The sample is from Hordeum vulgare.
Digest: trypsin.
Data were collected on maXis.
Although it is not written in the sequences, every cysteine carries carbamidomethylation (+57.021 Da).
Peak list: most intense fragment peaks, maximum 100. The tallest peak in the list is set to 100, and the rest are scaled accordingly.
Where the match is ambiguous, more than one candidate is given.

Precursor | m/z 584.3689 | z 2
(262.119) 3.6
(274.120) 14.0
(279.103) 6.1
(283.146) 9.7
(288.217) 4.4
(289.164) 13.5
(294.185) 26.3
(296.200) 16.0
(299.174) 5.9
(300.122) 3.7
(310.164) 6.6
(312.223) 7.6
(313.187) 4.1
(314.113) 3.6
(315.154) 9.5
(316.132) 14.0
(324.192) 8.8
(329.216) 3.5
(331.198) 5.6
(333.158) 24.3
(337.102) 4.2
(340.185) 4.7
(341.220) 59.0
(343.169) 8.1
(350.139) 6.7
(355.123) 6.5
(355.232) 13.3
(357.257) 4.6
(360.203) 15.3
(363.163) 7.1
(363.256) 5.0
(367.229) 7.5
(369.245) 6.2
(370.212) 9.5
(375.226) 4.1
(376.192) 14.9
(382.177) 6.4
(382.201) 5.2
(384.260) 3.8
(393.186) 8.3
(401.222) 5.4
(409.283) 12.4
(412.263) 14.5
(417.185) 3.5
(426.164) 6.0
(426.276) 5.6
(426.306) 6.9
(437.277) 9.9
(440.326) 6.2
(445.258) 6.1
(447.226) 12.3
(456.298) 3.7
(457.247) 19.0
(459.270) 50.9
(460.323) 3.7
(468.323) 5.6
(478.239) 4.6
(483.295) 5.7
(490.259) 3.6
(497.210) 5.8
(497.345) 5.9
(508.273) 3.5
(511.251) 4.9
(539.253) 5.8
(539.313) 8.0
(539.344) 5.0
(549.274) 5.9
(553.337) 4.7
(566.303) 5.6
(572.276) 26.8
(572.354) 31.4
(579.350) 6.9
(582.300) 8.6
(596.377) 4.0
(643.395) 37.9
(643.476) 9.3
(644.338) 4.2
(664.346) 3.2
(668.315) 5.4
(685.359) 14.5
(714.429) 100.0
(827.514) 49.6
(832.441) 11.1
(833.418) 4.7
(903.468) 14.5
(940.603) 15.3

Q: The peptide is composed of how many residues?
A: Length: 12 residues.

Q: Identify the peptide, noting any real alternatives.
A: INIIAALVAGGR
Estimated confidence: very high, 99%

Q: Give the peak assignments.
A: y3 289.164, y4 360.203, y5 459.270, y6 572.354, y7 643.395, y8 714.429, y9 827.514, y10 940.603, b3 341.220, b6 596.377, b3-NH3 324.192, b4-NH3 437.277, b6-NH3 579.350
Probable co-eluting peptide: NFAFLDYFK (2+, m/z 582.79): b2 262.119, y2 294.185, b3 333.158, y3 457.247, y4 572.276, y5 685.359, y7 903.468